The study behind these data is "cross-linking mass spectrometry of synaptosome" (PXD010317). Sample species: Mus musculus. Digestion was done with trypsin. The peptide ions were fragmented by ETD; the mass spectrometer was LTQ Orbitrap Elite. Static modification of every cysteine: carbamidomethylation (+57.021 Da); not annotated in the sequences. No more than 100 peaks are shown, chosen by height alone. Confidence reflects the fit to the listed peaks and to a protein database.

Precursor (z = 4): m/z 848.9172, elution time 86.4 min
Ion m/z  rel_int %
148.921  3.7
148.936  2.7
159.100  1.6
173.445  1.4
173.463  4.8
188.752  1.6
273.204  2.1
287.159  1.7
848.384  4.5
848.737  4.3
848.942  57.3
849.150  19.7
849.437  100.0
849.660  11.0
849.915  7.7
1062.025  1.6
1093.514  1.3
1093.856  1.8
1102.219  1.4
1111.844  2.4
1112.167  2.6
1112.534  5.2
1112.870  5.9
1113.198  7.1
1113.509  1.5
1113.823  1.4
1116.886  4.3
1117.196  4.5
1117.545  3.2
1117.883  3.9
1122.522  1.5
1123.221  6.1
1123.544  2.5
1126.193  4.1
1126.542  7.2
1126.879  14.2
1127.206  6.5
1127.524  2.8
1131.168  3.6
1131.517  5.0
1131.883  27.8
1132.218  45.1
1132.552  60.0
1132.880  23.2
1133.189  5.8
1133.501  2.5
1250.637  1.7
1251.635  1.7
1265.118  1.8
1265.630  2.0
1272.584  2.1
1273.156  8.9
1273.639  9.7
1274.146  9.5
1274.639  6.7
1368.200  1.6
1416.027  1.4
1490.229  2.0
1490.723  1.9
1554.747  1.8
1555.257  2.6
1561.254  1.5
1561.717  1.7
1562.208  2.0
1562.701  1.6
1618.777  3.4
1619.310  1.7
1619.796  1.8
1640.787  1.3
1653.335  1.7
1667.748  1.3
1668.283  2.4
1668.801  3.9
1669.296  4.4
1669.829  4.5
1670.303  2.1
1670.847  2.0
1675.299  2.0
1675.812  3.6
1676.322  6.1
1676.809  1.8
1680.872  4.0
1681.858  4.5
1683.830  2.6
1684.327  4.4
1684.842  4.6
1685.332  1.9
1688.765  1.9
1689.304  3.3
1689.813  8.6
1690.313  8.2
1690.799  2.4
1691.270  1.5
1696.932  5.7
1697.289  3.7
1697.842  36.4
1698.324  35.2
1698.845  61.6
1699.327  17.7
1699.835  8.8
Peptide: VRQPEGCVEPLRPQSGNTNTEALPSGWEQR
Est. probability: 0.90
Modifications: only the fixed ones; Theoretical neutral mass: 3391.6327 Da; Precursor mass error: +2.0 ppm; Matched intensity: 1%; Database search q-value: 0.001; Protein match: NEDD4-like E3 ubiquitin-protein ligase WWP1 (Wwp1, Q8BZZ3); Observed mass: 3391.640 Da; Order taken from the database: V1-R2, Q3-S25, G26-E28
Annotation:
z1	159.100
c2	273.204
z2	287.159
c25²⁺	1368.200
z28²⁺	1561.254